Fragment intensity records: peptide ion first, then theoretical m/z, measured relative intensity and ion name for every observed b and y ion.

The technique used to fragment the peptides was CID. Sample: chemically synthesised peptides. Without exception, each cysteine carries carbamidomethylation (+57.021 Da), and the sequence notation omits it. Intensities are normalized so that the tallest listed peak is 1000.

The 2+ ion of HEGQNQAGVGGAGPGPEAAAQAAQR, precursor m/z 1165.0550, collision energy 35
* 374.215 [29] y3
* 445.252 [55] y4
* 452.189 [26] b4
* 553.752 [14] b12++
* 566.232 [64] b5
* 573.310 [46] y5
* 582.263 [1] b13++
* 612.310 [3] y13++
* 644.347 [107] y6
* 659.300 [15] b15++
* 694.290 [97] b6
* 704.850 [4] y16++
* 715.385 [98] y7
* 754.384 [4] y17++
* 765.327 [113] b7
* 772.348 [16] b17++
* 786.422 [308] y8
* 822.349 [75] b8
* 878.904 [15] b20++
* 882.443 [3] y20++
* 915.464 [9] y9
* 921.417 [383] b9
* 939.464 [13] y21++
* 942.933 [9] b21++
* 978.439 [99] b10
* 978.451 [99] b22++
* 1003.494 [34] y22++
* 1012.517 [240] y10
* 1032.004 [210] y23++
* 1035.460 [102] b11
* 1069.538 [73] y11
* 1077.999 [2] b24++
* 1096.526 [53] y24++
* 1106.497 [348] b12
* 1166.591 [24] y12
* 1223.613 [627] y13
* 1260.572 [28] b14
* 1294.650 [145] y14
* 1317.593 [52] b15
* 1351.671 [260] y15
* 1408.693 [1000] y16
* 1414.646 [31] b16
* 1507.761 [120] y17
* 1543.688 [143] b17
* 1564.783 [369] y18
* 1614.725 [64] b18
* 1635.820 [212] y19
* 1685.763 [90] b19
* 1756.800 [66] b20
* 1877.921 [71] y21
* 1884.858 [51] b21
* 1955.895 [55] b22

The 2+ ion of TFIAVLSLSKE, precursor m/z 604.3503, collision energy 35
* 249.123 [190] b2
* 276.155 [145] y2
* 282.155 [3] y5++
* 362.207 [130] b3
* 363.187 [148] y3
* 388.232 [5] y7++
* 433.245 [128] b4
* 476.271 [111] y4
* 480.292 [34] y9++
* 530.824 [281] b10++
* 532.313 [625] b5
* 563.304 [395] y5
* 645.397 [1000] b6
* 676.388 [289] y6
* 732.429 [133] b7
* 775.456 [158] y7
* 845.513 [170] b8
* 846.493 [373] y8
* 932.545 [338] b9
* 959.577 [327] y9
* 1060.640 [927] b10
* 1106.646 [2] y10

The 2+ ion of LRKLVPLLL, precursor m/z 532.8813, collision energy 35
* 245.186 [60] y2
* 256.189 [1] b4++
* 270.192 [11] b2
* 305.724 [1] b5++
* 354.250 [8] b6++
* 358.270 [8] y3
* 398.287 [12] b3
* 398.289 [12] y7++
* 410.792 [126] b7++
* 455.323 [194] y4
* 467.334 [1000] b8++
* 476.339 [95] y8++
* 511.371 [46] b4
* 554.391 [13] y5
* 610.440 [312] b5
* 667.475 [2] y6
* 707.493 [11] b6
* 795.570 [6] y7
* 820.577 [113] b7
* 933.661 [21] b8
* 951.671 [2] y8

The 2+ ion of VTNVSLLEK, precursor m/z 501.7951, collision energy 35
* 147.113 [5] y1
* 201.123 [242] b2
* 276.155 [42] y2
* 295.181 [1] y5++
* 315.166 [94] b3
* 389.239 [49] y3
* 401.737 [55] y7++
* 414.235 [238] b4
* 452.261 [94] y8++
* 589.356 [526] y5
* 614.351 [17] b6
* 688.424 [196] y6
* 727.435 [30] b7
* 802.467 [1000] y7
* 856.477 [38] b8
* 903.515 [128] y8

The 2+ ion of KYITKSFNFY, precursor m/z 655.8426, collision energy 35
* 292.166 [124] b2
* 329.150 [216] y2
* 361.216 [16] b6++
* 403.198 [15] y6++
* 405.250 [294] b3
* 434.750 [10] b7++
* 443.193 [57] y3
* 491.771 [119] b8++
* 506.297 [259] b4
* 510.263 [15] y8++
* 565.306 [482] b9++
* 590.261 [52] y4
* 634.392 [305] b5
* 677.293 [42] y5
* 721.424 [42] b6
* 805.388 [192] y6
* 868.493 [178] b7
* 906.436 [492] y7
* 982.536 [353] b8
* 1019.520 [742] y8
* 1129.604 [57] b9
* 1182.583 [1000] y9